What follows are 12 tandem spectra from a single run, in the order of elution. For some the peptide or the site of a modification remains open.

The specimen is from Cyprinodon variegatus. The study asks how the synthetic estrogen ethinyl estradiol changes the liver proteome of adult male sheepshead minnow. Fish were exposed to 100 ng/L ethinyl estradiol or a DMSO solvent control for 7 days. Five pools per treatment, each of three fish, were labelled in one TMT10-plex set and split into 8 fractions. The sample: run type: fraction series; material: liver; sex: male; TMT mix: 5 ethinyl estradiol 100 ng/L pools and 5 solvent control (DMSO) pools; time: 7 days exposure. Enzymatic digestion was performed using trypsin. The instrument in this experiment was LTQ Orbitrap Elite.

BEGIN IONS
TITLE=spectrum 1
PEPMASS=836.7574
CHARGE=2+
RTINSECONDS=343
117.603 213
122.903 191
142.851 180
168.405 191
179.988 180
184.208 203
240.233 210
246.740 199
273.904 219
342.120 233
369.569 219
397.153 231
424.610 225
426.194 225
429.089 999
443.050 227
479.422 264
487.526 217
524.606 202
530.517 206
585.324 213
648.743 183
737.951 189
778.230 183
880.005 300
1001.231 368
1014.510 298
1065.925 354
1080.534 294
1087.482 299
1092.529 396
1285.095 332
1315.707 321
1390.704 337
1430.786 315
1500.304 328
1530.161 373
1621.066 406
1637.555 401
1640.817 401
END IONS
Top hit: unknown

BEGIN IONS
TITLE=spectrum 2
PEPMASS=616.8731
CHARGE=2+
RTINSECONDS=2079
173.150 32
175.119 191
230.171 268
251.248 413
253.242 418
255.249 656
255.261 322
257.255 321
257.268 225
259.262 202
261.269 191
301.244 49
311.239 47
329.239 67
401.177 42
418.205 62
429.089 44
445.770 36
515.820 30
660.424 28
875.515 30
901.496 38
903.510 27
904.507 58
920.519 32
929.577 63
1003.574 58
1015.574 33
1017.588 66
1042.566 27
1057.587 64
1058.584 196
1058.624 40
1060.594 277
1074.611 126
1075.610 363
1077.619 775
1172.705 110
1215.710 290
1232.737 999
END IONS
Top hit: (tmt)-VEK(tmt)GGER, toss-up, 50%; else anything else, toss-up, 50%
Peaks accounted for: y1 175.119, intact tag 230.171, a1 301.244, b1 329.239, y4-NH3 401.177, y4 418.205, y6 904.507, b5 929.577, b6 1058.624, precursor 1232.737

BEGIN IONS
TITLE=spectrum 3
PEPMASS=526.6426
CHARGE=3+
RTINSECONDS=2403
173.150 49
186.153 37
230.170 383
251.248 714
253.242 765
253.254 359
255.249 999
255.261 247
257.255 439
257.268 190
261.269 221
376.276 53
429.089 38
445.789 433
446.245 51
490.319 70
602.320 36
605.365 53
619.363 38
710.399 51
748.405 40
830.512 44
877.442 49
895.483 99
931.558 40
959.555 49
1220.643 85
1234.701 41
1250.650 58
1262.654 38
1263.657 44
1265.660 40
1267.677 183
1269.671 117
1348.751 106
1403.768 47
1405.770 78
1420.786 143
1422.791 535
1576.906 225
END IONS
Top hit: (tmt)-NK(tmt)EEENK(tmt), very likely, 90%
Monoisotopic mass: 1576.9029 Da
Error: +1.9 ppm
Order taken from the database: none
Peaks accounted for: intact tag 230.170, y1 376.276, y2 490.319, y3 619.363, y4 748.405, b3 830.512, y5 877.442, a4 931.558, b4 959.555, y6 1234.701

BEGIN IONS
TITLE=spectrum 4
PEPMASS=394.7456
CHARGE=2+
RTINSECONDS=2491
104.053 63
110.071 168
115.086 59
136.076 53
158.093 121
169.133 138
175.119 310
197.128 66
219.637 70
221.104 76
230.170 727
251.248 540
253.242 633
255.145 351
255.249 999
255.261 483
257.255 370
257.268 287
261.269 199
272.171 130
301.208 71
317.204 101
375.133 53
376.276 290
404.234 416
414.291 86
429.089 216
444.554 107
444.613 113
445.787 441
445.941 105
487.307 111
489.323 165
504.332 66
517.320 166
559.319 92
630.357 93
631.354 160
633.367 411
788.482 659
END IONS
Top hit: unknown

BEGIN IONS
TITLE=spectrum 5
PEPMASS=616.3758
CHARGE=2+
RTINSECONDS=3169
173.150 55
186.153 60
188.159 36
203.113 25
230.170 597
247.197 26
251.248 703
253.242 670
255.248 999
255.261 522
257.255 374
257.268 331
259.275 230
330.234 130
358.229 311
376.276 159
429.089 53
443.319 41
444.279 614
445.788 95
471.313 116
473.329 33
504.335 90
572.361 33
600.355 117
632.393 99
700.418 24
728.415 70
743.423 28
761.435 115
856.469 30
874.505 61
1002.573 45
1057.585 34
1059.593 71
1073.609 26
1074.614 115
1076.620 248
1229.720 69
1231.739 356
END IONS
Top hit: (tmt)-QIEGAQK(tmt), likely, 70%; else anything else, long shot, 30%
Peaks accounted for: intact tag 230.170, a1 330.234, b1 358.229, y1 376.276, a2 443.319, b2 471.313, y2 504.335, a3 572.361, b3 600.355, y4 632.393, a5 700.418, b5 728.415, y5-H2O 743.423, y5 761.435, b6 856.469, precursor 1231.739

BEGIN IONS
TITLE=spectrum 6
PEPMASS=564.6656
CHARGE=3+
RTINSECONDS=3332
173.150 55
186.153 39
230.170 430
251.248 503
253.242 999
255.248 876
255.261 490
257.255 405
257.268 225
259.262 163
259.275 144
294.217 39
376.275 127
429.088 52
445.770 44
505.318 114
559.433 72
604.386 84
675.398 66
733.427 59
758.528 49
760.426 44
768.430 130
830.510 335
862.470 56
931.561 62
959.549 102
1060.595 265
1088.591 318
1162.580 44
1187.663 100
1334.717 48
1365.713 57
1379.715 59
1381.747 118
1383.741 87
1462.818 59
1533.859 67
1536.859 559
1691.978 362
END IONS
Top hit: (tmt)-K(tmt)QEDEDIK(tmt), toss-up, 50%; else (tmt)-K(tmt)QDEEDIK(tmt), long shot, 10%; else anything else, toss-up, 40%
Peaks accounted for for the leading candidate: intact tag 230.170, b1++ 294.217, y1 376.275, a1 559.433, y3 604.386, y4 733.427, a4 931.561, b4 959.549, a5 1060.595, b5 1088.591, precursor 1691.978

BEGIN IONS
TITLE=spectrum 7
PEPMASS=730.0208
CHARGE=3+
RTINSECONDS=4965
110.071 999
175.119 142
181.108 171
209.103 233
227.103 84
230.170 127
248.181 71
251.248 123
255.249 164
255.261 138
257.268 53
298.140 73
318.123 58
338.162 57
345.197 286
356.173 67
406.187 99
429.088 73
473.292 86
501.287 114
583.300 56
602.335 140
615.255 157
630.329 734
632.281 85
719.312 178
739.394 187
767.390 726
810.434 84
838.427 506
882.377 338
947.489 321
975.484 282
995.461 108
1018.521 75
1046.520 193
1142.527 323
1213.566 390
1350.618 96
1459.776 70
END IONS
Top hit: no peptide assigned

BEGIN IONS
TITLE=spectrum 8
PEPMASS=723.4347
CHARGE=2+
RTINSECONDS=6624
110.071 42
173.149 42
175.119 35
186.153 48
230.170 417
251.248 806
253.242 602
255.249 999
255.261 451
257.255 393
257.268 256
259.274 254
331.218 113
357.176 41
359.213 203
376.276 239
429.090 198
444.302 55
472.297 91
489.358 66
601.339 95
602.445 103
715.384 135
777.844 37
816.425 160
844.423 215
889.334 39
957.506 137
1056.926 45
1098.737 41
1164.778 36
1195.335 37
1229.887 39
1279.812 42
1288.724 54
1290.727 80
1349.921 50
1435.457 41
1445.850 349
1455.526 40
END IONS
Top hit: (tmt)-ELENELIK(tmt), very likely, 95%
Monoisotopic mass: 1444.8543 Da
Error: +0.4 ppm
Order taken from the database: none
Peaks accounted for: intact tag 230.170, a1 331.218, internal LEN 357.176, b1 359.213, y1 376.276, a2 444.302, b2 472.297, y2 489.358, b3 601.339, y3 602.445, b4 715.384, a5 816.425, b5 844.423, b6 957.506

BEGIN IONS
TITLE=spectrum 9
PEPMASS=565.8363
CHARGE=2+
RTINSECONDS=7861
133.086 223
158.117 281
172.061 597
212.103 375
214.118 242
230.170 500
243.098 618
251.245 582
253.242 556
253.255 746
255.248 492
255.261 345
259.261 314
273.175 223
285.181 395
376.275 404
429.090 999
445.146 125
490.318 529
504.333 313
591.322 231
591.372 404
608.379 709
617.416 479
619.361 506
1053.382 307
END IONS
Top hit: (ac)-EGTALIQK(tmt), toss-up, 60%; else anything else, toss-up, 40%
Peaks accounted for: b1 172.061, intact tag 230.170, y1 376.275, y2 504.333, y3 617.416

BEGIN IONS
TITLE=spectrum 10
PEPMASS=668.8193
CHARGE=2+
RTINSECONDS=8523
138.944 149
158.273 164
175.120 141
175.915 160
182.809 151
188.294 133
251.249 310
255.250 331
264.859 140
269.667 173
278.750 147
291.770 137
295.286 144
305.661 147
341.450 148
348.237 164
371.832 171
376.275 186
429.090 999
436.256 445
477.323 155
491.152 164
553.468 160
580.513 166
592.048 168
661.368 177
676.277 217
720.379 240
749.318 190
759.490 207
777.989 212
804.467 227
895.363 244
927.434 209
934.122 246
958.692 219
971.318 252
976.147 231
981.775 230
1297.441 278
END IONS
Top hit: unknown

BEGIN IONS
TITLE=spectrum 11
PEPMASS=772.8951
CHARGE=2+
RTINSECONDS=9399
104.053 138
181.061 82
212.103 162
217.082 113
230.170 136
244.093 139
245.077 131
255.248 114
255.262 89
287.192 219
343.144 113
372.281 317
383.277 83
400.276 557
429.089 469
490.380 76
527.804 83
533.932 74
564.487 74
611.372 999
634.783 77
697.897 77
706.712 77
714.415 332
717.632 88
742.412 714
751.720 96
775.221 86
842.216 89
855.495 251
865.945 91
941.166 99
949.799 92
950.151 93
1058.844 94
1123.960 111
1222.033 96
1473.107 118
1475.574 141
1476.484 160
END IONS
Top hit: (tmt)-GIPNMLLNEDEA, toss-up, 60%; else anything else, toss-up, 40%
Peaks accounted for: immonium M 104.053, internal PN 212.103, internal ED-CO 217.082, intact tag 230.170, internal NE 244.093, internal ED 245.077, b1 287.192, internal PNM 343.144, a2 372.281, b2 400.276, b4 611.372, a5 714.415, b5 742.412, b6 855.495

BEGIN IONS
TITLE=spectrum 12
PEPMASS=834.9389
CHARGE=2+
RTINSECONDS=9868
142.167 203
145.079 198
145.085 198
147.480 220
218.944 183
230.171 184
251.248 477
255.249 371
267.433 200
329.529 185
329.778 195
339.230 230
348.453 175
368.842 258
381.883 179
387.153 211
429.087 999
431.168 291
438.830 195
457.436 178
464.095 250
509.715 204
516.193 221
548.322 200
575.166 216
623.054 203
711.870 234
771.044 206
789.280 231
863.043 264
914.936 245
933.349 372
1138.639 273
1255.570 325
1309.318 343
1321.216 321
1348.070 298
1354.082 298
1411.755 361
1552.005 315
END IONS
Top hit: no confident match